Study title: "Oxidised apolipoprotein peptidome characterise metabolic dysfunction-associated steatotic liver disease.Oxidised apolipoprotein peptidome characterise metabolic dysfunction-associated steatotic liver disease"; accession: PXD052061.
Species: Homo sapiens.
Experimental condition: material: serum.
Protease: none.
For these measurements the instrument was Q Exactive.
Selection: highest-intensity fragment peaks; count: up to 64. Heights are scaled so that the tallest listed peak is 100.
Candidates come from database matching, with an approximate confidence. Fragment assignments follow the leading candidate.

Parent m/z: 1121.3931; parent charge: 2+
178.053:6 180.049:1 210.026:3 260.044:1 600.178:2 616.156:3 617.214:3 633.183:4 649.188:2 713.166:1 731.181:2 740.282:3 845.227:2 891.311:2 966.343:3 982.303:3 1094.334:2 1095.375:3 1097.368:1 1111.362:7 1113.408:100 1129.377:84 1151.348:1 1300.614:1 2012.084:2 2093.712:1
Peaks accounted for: 966.34 -> y9 | 1111.36 -> b10-H2O | 1113.41 -> y10 | 1129.38 -> b10
Match: SSTM[Oxidation]EDSEMDFDSGLEDDDT
Confidence: 40%
Competing matches: SSTMEDSEM[Oxidation]DFDSGLEDDDT (prob. 20%)
The peaks do not settle the modification site.